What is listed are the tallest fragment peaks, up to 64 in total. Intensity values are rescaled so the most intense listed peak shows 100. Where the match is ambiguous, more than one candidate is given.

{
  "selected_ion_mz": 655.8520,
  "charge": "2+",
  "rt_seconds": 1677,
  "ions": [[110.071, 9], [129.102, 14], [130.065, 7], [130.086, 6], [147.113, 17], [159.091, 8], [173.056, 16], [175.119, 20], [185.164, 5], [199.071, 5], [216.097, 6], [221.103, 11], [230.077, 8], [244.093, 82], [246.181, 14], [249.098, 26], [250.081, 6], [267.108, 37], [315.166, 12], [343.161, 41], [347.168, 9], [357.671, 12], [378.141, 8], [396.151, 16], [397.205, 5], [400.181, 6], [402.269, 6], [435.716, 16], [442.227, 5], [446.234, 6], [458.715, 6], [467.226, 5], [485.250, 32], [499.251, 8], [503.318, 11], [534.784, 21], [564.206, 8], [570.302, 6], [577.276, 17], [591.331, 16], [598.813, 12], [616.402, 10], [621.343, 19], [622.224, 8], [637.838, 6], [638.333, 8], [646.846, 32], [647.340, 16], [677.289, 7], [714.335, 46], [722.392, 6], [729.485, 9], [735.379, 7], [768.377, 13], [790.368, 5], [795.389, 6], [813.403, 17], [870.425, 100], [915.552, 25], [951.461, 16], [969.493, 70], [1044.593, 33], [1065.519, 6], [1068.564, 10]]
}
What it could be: {"EHEGEIITGVVK": "99%"}
Matched intensity: 31%; Stretches of unproven order: G4-E5, G9-V10
Fragment ions: imm. H (110.071), y1-H2O (129.102), y1-NH3 (130.086), y1 (147.113), y2 (246.181), b2-H2O (249.098), b2 (267.108), b3-H2O (378.141), b3 (396.151), y4 (402.269), y5 (503.318), b5-H2O (564.206), y11++ (591.331), y6 (616.402), p-H2O++ (646.846), p-NH3++ (647.340), b6-H2O (677.289), y7 (729.485), b7-H2O (790.368), y9 (915.552), y10 (1044.593), b10 (1065.519)
Probable second peptide in the scan: DGAVVGVHMVGDR/2 at m/z 656.32, with b2 (173.056), y1 (175.119), b3 (244.093), b4 (343.161), y3 (347.168), b5 (442.227), y4 (446.234), b6 (499.251), y5 (577.276), y6 (714.335), b8 (735.379), y7 (813.403), y8 (870.425), y9 (969.493), y10 (1068.564)

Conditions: Protein cleavage by trypsin. Acquired on Orbitrap Exploris 480 with HCD.